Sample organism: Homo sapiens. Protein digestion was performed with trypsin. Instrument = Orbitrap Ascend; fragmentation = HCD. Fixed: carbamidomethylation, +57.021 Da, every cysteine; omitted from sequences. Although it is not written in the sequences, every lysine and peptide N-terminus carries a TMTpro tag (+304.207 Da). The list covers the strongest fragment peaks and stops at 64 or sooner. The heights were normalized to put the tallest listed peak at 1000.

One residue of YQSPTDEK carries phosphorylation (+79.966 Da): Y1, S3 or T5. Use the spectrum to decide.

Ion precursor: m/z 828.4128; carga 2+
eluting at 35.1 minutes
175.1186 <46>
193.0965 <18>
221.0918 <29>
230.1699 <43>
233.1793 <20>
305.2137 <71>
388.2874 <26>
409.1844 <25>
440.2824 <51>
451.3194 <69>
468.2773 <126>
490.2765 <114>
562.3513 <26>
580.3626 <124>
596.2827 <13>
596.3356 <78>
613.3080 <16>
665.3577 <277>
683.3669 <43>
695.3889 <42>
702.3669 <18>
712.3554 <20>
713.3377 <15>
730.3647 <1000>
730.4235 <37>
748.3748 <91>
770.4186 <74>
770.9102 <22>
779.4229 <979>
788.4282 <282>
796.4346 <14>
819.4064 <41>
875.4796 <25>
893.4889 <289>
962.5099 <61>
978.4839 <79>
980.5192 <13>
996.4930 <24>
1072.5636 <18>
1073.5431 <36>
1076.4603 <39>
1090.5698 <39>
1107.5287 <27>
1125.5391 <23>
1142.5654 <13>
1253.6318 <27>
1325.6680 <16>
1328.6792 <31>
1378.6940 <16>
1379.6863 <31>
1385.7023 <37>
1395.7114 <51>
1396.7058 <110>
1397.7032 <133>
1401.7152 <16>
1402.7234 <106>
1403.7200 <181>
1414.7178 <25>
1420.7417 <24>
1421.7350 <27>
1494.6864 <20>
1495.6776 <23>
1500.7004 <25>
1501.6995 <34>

A modification at S3 accounts for b1 at 468.2773 and b2 at 596.3356, whereas one at Y1 does not. S3, not T5, is consistent with y4 at 796.4346 and y5 at 893.4889. Site = S3; peptide = YQS[+79.9663]PTDEK.

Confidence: near certain, 99%
Annotated peaks:
305.2137 cleaved tag
440.2824 a1
451.3194 y1
468.2773 b1
562.3513 y2-H2O
580.3626 y2
596.3356 b2
665.3577 b3-H3PO4
695.3889 y3
779.4229 p-H3PO4^2+
796.4346 y4
819.4064 p-H2O^2+
875.4796 y5-H2O
893.4889 y5
962.5099 y6-H3PO4
978.4839 b6-H3PO4
1076.4603 b6
1090.5698 y7-H3PO4
1107.5287 b7-H3PO4